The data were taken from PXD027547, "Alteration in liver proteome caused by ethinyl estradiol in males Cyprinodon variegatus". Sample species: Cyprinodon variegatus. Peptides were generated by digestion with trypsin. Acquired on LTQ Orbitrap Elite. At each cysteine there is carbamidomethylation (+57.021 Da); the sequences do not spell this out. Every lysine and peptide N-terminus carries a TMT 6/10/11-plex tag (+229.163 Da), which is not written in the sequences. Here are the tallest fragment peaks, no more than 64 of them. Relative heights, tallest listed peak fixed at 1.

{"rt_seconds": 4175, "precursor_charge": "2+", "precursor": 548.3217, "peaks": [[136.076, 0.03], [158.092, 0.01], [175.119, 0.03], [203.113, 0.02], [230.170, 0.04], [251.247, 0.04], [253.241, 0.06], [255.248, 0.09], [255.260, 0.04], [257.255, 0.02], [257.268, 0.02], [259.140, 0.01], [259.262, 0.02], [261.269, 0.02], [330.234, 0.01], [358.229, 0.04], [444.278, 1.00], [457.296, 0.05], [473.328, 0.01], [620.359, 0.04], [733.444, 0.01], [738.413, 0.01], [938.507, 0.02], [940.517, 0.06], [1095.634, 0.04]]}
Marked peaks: 175.12 y1 +R; 738.41 y6; 358.23 b1 +Q; 457.30 b2 +V; 620.36 b3 +Y; 733.44 b4 +L; 158.09 y1-NH3; 259.14 y2-NH3; 330.23 a1; 1095.63 precursor; 136.08 imm Y; 230.17 cleaved tag
Ranking:
* QVYLSTR (probable, 90%)
Mods: only the fixed ones | Calculated monoisotopic mass: 1094.6287 Da | Precursor mass error: +0.1 ppm | Cleavages seen: 5 of 6 | Measured neutral mass: 1094.629 Da | Residues the ladder does not order: S5-T6